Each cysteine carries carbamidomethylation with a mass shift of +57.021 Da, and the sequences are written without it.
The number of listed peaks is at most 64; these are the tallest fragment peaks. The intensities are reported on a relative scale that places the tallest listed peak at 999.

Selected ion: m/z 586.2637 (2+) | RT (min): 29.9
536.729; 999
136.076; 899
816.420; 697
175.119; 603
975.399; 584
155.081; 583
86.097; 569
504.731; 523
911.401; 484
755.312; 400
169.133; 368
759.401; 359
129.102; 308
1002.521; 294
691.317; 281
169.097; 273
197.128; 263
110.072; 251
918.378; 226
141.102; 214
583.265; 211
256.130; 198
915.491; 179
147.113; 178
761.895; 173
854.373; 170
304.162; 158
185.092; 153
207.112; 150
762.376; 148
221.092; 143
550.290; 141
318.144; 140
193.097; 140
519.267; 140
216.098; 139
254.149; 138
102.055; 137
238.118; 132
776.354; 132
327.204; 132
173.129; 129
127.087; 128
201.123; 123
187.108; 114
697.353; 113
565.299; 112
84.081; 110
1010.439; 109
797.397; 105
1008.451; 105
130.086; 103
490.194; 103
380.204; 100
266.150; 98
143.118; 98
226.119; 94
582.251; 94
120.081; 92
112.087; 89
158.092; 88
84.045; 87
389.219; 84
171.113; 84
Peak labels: 175.119 is y1; 583.265 is y4; 755.312 is y6; 918.378 is y7; 975.399 is y8; 536.729 is y9++; 197.128 is b2; 254.149 is b3; 158.092 is y1-NH3; 519.267 is y4-CH4SO; 691.317 is y6-CH4SO; 854.373 is y7-CH4SO; 911.401 is y8-CH4SO; 1008.451 is y9-CH4SO; 504.731 is y9-CH4SO++; 169.133 is a2; 318.144 is internal PGY; 490.194 is internal PGYGD; 112.087 is Imm-R-NH3; 120.081 is Imm-F; 136.076 is Imm-Y
Sequences that fit:
  VPGYGDNM[Oxidation]FR 0.99
Precursor mass error: +0.0 ppm | Explained intensity: 47% | Cleavages seen: 6 of 9 | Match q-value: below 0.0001 | Taxon: Frankia alni | Precursor neutral mass: 1170.513 Da

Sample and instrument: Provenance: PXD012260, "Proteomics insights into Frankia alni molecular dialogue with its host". The sample under study is from Frankia alni ACN14a. The sample: strain: ACN14a. Proteolytic enzyme: trypsin. Instrument = Q Exactive.